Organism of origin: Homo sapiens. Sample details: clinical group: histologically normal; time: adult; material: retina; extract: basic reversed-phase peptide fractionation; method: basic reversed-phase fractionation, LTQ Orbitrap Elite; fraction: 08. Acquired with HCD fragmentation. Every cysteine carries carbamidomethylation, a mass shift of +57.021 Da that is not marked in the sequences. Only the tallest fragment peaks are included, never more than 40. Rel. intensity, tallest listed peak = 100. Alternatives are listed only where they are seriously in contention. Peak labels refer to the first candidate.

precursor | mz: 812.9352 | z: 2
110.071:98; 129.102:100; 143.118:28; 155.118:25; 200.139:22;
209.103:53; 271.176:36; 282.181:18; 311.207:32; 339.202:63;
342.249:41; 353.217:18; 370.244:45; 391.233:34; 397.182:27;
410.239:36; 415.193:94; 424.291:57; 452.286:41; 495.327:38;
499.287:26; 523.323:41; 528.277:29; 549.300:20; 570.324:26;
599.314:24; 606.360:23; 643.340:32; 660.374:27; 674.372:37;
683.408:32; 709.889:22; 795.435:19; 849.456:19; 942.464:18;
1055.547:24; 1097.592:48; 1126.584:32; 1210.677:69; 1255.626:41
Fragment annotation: H immonium 110.071, y4 415.193, b12 1210.677, internal HA 209.103, b11 1097.592, b4 370.244, y12 1255.626, a4 342.249, b13^2 674.372, b3 271.176, b7 683.408, y11 1126.584, y5 528.277, y4-H2O 397.182, b5 499.287, b6 570.324, y10 1055.547, y6 599.314, b2 200.139, b14^2 709.889, b11^2 549.300, y9 942.464, b4-NH3 353.217
Candidate sequences:
- KAAVEALQSQALHATS	0.99
PTMs: none
Chemical formula: C69H117N21O24
Theoretical neutral mass: 1623.8580 Da
Protein: Septin-8 (SEPTIN8, Q92599)
Residues: 402-417
Measured neutral mass: 1623.856 Da
Order not shown by the fragments: K1-A2, Q8-Q10, T15-S16